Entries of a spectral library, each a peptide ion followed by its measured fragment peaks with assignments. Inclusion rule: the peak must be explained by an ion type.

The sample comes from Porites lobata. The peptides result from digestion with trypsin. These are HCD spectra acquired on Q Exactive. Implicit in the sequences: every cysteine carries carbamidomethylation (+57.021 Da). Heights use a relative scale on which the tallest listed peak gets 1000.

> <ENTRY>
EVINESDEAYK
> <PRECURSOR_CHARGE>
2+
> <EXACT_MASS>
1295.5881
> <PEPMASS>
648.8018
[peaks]
* 1068.483 : 274 y9
* 955.399 : 661 y8
* 938.374 : 180 y8-NH3
* 841.357 : 307 y7
* 712.314 : 361 y6
* 625.282 : 118 y5
* 510.257 : 127 y4
* 381.213 : 108 y3
* 324.192 : 92 b3-H2O
* 310.175 : 181 y2
* 229.118 : 650 b2
* 211.108 : 226 b2-H2O
* 201.123 : 1000 a2
* 147.113 : 262 y1
* 136.076 : 161 imm Y
* 130.086 : 125 y1-NH3
* 129.102 : 203 y1-H2O
* 102.055 : 83 a1
END
Conf.: 99%

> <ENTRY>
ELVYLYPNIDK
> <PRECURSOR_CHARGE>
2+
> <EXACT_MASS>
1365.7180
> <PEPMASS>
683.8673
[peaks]
* 1124.600 : 97 y9
* 1025.530 : 366 y8
* 862.466 : 290 y7
* 749.382 : 577 y6
* 731.371 : 48 y6-H2O
* 586.319 : 864 y5
* 569.295 : 52 y5-NH3
* 489.267 : 72 y4
* 487.255 : 131 b4-H2O
* 440.214 : 166 internal PNID
* 376.223 : 86 internal LVY
* 375.224 : 49 y3
* 375.166 : 54 internal YPN
* 342.202 : 190 b3
* 325.186 : 112 internal PNI
* 324.191 : 191 b3-H2O
* 277.154 : 140 internal YL
* 263.139 : 189 internal VY
* 262.139 : 96 y2
* 249.160 : 173 internal YL-CO
* 243.134 : 986 b2
* 235.144 : 192 internal VY-CO
* 225.123 : 159 b2-H2O
* 215.139 : 940 a2
* 213.160 : 59 internal LV
* 212.103 : 165 internal PN
* 185.165 : 74 internal LV-CO
* 147.113 : 117 y1
* 136.076 : 1000 imm Y
* 130.086 : 49 y1-NH3
* 129.102 : 112 y1-H2O
* 102.055 : 64 a1
END
Conf.: 99%

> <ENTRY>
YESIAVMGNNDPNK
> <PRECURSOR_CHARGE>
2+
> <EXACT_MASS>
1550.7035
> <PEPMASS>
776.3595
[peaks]
* 1259.603 : 330 y12
* 1172.568 : 89 y11
* 1059.488 : 870 y10
* 988.450 : 727 y9
* 889.383 : 951 y8
* 872.354 : 124 y8-NH3
* 758.342 : 923 y7
* 741.316 : 46 y7-NH3
* 701.319 : 79 y6
* 663.331 : 43 b6
* 645.324 : 55 b6-H2O
* 587.277 : 53 y5
* 546.254 : 50 b5-H2O
* 475.219 : 184 b4-H2O
* 473.235 : 139 y4
* 401.203 : 100 internal ESIA
* 401.142 : 48 internal GNND
* 380.145 : 651 b3
* 371.229 : 88 internal SIAV
* 362.134 : 798 b3-H2O
* 358.208 : 941 y3
* 341.182 : 94 y3-NH3
* 330.165 : 39 internal ESI
* 312.155 : 172 internal ESI-H2O
* 293.113 : 969 b2
* 272.160 : 210 internal SIA
* 265.118 : 718 a2
* 261.155 : 48 y2
* 254.150 : 112 internal SIA-H2O
* 212.103 : 108 internal PN
* 201.123 : 286 internal SI
* 185.128 : 42 internal IA
* 173.128 : 375 internal SI-CO
* 147.113 : 52 y1
* 136.076 : 1000 imm Y
* 129.102 : 154 y1-H2O
END
Conf.: 99%

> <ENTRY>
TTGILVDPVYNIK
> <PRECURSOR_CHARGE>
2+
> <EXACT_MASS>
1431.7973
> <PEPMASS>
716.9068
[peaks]
* 1230.709 : 151 y11
* 1060.604 : 437 y9
* 947.519 : 442 y8
* 848.451 : 420 y7
* 733.424 : 1000 y6
* 587.320 : 115 internal PVYNI
* 537.303 : 211 y4
* 486.292 : 84 b5
* 474.234 : 89 internal PVYN
* 468.281 : 150 b5-H2O
* 374.242 : 133 y3
* 373.208 : 281 b4
* 355.198 : 158 b4-H2O
* 345.213 : 454 a4
* 328.186 : 106 internal LVD
* 284.197 : 137 internal GIL
* 272.161 : 133 internal TGI
* 260.124 : 447 b3
* 242.113 : 571 b3-H2O
* 227.175 : 210 internal IL
* 213.160 : 169 internal LV
* 203.103 : 291 b2
* 199.180 : 127 internal IL-CO
* 197.128 : 109 internal PV
* 185.165 : 162 internal LV-CO
* 185.092 : 218 b2-H2O
* 175.108 : 267 a2
* 171.113 : 141 internal GI
* 169.133 : 105 internal PV-CO
* 147.113 : 189 y1
* 143.118 : 242 internal GI-CO
* 136.076 : 416 imm Y
* 130.086 : 265 y1-NH3
* 129.102 : 131 y1-H2O
END
Conf.: 99%

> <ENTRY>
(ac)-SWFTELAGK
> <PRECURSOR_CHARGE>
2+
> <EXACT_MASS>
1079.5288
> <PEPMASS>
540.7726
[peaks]
* 765.413 : 190 y7
* 747.402 : 35 y7-H2O
* 618.345 : 234 y6
* 517.298 : 63 y5
* 467.737 : 62 y8-NH3(2+)
* 388.255 : 80 y4
* 344.181 : 28 internal TEL
* 316.129 : 53 b2
* 298.118 : 202 b2-H2O
* 275.171 : 117 y3
* 249.124 : 38 internal FT
* 204.134 : 148 y2
* 159.092 : 774 imm W
* 147.113 : 109 y1
* 130.086 : 63 y1-NH3
* 130.050 : 28 b1
* 129.102 : 118 y1-H2O
* 129.066 : 43 internal AG
* 120.081 : 487 imm F
* 102.055 : 103 a1
* 101.071 : 44 internal AG-CO
* 86.097 : 1000 imm L/I
* 84.081 : 71 imm K-NH3
* 84.045 : 61 imm E-H2O
END
Conf.: 99%

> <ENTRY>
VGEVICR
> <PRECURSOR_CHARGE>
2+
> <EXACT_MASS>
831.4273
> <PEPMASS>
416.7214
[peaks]
* 733.366 : 95 y6
* 676.342 : 57 y5
* 547.303 : 117 y4
* 448.234 : 123 y3
* 335.149 : 67 y2
* 318.123 : 25 y2-NH3
* 286.140 : 103 b3
* 258.145 : 13 a3
* 229.118 : 28 internal EV
* 201.124 : 42 internal EV-CO
* 187.071 : 49 internal GE
* 175.119 : 163 y1
* 158.093 : 34 y1-NH3
* 157.097 : 235 b2
* 129.102 : 153 a2
* 102.055 : 102 imm E
* 86.097 : 623 imm L/I
* 84.045 : 39 imm E-H2O
* 72.082 : 1000 imm V
END
Conf.: 99%